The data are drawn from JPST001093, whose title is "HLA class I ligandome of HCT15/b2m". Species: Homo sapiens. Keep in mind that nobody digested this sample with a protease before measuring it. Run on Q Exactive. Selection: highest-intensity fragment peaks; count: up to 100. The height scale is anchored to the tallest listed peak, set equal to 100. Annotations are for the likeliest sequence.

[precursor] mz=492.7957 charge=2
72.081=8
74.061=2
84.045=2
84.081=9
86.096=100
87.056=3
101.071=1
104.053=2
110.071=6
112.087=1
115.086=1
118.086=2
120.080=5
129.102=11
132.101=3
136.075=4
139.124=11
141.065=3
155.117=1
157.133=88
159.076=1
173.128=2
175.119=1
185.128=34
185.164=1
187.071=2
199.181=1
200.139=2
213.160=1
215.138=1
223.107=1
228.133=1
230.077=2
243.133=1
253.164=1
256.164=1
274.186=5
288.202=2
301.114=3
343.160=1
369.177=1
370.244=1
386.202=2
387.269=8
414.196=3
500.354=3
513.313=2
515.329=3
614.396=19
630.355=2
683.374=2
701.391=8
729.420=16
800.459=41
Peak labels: 118.086 is y1 +V, 274.186 is y2 +R, 387.269 is y3 +L, 500.354 is y4 +L, 614.396 is y5 +N, 729.420 is y6 +D, 800.459 is y7 +A, 185.128 is b2 +AL, 256.164 is b3 +A, 370.244 is y3-NH3, 157.133 is a2, 159.076 is int(AD-CO), 187.071 is int(AD), 200.139 is int(NL-CO), 228.133 is int(NL), 230.077 is int(DN), 301.114 is int(ADN), 343.160 is int(DNL), 414.196 is int(LADN), 72.081 is Imm-V, 86.096 is Imm-L/I, 87.056 is Imm-N, 112.087 is Imm-R-NH3
Possible peptides:
- ALADNLLRV (confidence 0.99)
Modifications: none; Mass error: +0.5 ppm; Bond coverage: 7 of 8; From protein: Dipeptidase 1 (DPEP1, P16444); Residues: 341-349